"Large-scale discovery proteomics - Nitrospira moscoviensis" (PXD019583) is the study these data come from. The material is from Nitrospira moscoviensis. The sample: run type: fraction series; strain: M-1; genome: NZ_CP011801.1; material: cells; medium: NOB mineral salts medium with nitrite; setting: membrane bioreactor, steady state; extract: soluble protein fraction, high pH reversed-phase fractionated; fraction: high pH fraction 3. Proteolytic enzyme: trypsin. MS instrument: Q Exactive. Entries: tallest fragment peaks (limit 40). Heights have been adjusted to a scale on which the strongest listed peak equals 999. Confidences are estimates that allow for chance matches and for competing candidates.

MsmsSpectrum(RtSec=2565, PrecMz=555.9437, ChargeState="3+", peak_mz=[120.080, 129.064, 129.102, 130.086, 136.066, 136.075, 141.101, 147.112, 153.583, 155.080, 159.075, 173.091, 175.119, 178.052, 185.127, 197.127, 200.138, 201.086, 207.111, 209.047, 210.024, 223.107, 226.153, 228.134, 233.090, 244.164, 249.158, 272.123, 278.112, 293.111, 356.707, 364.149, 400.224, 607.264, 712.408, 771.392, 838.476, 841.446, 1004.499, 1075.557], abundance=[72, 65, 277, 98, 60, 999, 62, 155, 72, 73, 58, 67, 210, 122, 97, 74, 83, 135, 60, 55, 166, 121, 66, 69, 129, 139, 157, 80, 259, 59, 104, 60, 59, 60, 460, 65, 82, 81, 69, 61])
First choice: YNLAEAYEPTNPKR
Match confidence: high, 90%
Other contenders: none close
PTMs: none
Formula: C74H112N20O24
Bonds covered: 6 of 13
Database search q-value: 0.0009
Source protein: Uncharacterized protein (NITMOv2_0210, A0A0K2G711)
Species: Nitrospira moscoviensis
Measured neutral mass: 1664.809 Da
Order not shown by the fragments: Y1-N2, L3-E5, P9-K13
Annotation: y1 at 175.119, y6 at 712.408, y6^2 at 356.707, y7 at 841.446, y8 at 1004.499, y9 at 1075.557, b2 at 278.112, internal AE-CO at 173.091, internal LA at 185.127, internal NL-CO at 200.138, internal AE at 201.086, internal PK at 226.153, internal NL at 228.134, internal AEA at 272.123, internal YE at 293.111, internal EAY at 364.149, Y immonium at 136.075